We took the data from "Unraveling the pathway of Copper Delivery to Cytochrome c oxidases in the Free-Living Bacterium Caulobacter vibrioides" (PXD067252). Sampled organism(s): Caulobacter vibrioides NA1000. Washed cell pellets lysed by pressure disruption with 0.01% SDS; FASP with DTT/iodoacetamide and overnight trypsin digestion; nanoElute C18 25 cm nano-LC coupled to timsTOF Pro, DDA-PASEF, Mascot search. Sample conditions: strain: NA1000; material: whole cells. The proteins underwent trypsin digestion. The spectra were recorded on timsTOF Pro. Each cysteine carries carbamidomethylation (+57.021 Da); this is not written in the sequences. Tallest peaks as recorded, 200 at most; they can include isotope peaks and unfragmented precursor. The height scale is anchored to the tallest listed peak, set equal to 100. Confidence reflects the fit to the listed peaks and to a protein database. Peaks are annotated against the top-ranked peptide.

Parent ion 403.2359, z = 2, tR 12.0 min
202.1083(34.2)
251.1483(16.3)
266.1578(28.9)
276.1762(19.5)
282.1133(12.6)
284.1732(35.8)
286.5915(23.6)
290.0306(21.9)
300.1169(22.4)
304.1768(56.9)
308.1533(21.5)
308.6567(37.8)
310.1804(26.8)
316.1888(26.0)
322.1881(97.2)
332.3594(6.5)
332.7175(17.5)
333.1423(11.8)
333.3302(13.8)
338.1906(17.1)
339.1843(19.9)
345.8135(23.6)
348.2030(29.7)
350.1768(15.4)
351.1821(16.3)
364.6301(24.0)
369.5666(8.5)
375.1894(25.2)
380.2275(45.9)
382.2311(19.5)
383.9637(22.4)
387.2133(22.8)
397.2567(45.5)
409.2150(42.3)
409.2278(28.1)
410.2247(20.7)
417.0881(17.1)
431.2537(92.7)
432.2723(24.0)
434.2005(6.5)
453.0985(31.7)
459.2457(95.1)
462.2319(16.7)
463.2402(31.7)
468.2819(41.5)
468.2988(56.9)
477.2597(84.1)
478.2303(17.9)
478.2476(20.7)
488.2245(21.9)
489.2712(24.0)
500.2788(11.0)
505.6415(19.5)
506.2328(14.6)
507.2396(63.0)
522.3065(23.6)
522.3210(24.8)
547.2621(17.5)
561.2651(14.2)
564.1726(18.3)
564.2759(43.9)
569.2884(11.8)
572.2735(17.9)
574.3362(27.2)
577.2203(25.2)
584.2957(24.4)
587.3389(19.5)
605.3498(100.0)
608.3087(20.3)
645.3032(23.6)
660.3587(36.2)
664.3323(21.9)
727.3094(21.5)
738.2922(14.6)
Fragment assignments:
y2 284.1732
y3 397.2567
y4 468.2988
y5 605.3498
b4 409.2150
b5 522.3065
y3-NH3 380.2275
Top hit: SLHALHK, probability 98%
Modifications: none
Formula: C36H60N12O9
Calculated mass: 804.4606 Da
Mass error: -4.2 ppm
Intensity explained: 16%
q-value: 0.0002
Protein's organism: Caulobacter vibrioides
Neutral mass: 804.457 Da